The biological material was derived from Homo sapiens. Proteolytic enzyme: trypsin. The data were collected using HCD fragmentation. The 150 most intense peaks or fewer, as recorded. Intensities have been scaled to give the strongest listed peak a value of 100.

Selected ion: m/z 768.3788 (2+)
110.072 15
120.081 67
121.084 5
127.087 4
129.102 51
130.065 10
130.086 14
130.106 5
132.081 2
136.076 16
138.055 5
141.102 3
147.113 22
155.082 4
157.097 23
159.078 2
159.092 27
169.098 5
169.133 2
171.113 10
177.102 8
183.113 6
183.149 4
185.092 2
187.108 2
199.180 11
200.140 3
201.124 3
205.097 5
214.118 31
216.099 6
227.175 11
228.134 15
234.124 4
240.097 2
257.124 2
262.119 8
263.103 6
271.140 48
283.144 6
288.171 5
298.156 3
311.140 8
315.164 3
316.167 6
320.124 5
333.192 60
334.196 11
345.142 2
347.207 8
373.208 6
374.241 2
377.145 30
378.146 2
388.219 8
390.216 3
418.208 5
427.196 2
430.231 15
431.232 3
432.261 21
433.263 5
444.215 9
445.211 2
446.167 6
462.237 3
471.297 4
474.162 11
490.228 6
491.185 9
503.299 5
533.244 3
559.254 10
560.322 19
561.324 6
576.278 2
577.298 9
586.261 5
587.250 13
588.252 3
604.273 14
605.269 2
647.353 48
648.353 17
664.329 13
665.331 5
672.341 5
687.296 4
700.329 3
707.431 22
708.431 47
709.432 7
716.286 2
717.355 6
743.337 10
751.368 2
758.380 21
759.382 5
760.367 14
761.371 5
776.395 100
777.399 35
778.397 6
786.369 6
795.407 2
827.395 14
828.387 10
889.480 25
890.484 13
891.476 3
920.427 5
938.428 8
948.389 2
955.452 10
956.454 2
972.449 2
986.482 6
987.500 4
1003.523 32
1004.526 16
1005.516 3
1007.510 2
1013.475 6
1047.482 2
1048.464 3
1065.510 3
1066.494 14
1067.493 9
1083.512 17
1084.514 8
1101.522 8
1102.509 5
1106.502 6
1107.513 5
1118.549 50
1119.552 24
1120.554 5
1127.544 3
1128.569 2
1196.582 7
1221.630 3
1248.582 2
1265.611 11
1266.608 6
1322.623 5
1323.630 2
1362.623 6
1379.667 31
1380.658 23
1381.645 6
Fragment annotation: 147.113 y1, 333.192 y2, 432.261 y3, 503.299 y4, 560.322 y5, 647.353 y6, 776.395 y7, 889.480 y8, 1003.523 y9, 1118.549 y10, 1265.611 y11, 1379.667 y13, 157.097 b1, 214.118 b2, 271.140 b3, 418.208 b4, 760.367 b7, 130.086 y1-NH3, 316.167 y2-NH3, 758.380 y7-H2O, 1101.522 y10-NH3, 1248.582 y11-NH3, 1362.623 y13-NH3, 743.337 b7-NH3, 129.102 a1, 390.216 a4, 171.113 int. AV, 177.102 int. GF-CO, 200.140 int. NI-CO, 205.097 int. GF, 216.099 int. SGA, 228.134 int. NI, 262.119 int. GGF, 263.103 int. FD, 315.164 int. SGAV, 320.124 int. GFD, 345.142 int. ESGA, 377.145 int. FDN, 490.228 int. FDNI, 120.081 imm(F), 159.092 imm(W), 121.084 imm(F) isotope, 130.106 a1 isotope, 334.196 y2 isotope, 378.146 int. FDN isotope, 433.263 y3 isotope, 561.324 y5 isotope, 648.353 y6 isotope, 759.382 y7-H2O isotope, 761.371 b7 isotope, 777.399 y7 isotope, 778.397 y7 2nd isotope, 890.484 y8 isotope, 1004.526 y9 isotope, 1119.552 y10 isotope, 1120.554 y10 2nd isotope, 1266.608 y11 isotope
Best candidate: (carb)-LGGFDNIESGAVWK
Assignment confidence: firm
Elemental formula: C69H102N18O22
Precursor error: +0.9 ppm
Share of listed intensity explained: 63%
Bond coverage: 13 of 13
Source protein: AT-rich interactive domain-containing protein 4B (ARID4B, Q4LE39)
Residues: 350-363
Precursor neutral mass: 1534.743 Da